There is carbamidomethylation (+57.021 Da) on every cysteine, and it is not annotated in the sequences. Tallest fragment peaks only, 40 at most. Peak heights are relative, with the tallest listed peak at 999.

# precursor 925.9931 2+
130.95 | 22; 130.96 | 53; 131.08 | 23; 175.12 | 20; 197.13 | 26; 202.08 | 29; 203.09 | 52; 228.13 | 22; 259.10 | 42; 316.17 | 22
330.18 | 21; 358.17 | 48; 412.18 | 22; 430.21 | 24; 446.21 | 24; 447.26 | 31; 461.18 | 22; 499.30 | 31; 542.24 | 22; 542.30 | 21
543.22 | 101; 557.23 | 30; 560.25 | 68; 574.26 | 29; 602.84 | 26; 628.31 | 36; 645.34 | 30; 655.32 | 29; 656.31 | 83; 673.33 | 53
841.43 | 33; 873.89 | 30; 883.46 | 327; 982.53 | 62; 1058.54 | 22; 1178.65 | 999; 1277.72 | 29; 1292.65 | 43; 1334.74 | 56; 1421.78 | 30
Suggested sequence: MAINSGVPVVPGTENPIR
Certainty: very high, 99%
Molecular formula: C80H135N23O25S | Theoretical neutral mass: 1849.9720 Da | Error: -0.2 ppm | Bond coverage: 10 of 17 | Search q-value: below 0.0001 | Order taken from the database: M1-A2, P8-V9, P11-E14, N15-I17
Marked peaks: 175.12 = y1, 197.13 = internal-VP, 202.08 = internal-NS, 203.09 = b2, 228.13 = internal-IN, 259.10 = internal-NSG, 316.17 = b3, 358.17 = internal-NSGV, 430.21 = b4, 499.30 = y4, 557.23 = b6-NH3, 574.26 = b6, 645.34 = a7, 655.32 = b7-H2O, 656.31 = b7-NH3, 673.33 = b7, 883.46 = y8, 982.53 = y9, 1178.65 = y11, 1277.72 = y12, 1334.74 = y13, 1421.78 = y14

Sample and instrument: Species sampled: Nematostella vectensis. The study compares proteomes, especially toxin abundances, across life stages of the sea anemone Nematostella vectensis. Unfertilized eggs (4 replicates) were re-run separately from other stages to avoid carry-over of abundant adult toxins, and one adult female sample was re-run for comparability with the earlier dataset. Digested with trypsin. Instrument: Q Exactive (fragmentation by HCD).